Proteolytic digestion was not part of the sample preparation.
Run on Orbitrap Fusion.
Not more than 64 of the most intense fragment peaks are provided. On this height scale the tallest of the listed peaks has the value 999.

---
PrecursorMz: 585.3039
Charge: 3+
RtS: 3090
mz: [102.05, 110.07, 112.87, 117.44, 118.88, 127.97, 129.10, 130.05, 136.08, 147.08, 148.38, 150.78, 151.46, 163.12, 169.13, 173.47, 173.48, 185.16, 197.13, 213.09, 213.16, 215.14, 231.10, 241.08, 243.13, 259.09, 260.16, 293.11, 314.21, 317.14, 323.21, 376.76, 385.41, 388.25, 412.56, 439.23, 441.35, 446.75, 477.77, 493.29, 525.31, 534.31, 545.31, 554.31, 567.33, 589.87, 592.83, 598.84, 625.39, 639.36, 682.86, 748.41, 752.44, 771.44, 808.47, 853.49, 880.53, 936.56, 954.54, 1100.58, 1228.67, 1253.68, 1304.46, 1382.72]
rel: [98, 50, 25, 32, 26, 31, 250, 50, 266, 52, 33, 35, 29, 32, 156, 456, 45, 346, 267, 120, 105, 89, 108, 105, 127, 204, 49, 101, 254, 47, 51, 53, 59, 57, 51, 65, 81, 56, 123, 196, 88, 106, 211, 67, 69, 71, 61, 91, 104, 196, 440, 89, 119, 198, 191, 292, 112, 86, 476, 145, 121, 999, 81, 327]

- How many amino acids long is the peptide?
  Residue count: 15.

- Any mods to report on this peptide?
  No.

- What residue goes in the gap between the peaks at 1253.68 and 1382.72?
  The spacing of 129.04 matches glutamate (E), whose residue mass is 129.04.

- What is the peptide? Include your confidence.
  EELEGEITTLNHKLQ [high]

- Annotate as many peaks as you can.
  a1 at 102.05 | immonium H at 110.07 | y1-17 at 130.05 | y1 at 147.08 | IT-18 internal at 197.13 | IT internal at 215.14 | a2 at 231.10 | b2-18 at 241.08 | y2-17 at 243.13 | b2 at 259.09 | y2 at 260.16 | y3 at 388.25 | y8^2+ at 477.77 | LNHK internal at 493.29 | y4 at 525.31 | y9^2+ at 534.31 | y10^2+ at 598.84 | y5 at 639.36 | y12-18^2+ at 682.86 | y13^2+ at 748.41 | y6 at 752.44 | y7 at 853.49 | y8 at 954.54 | y11 at 1253.68 | y12 at 1382.72

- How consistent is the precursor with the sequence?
  Calculation gives m/z 585.3037, hence an error of +0.3 ppm.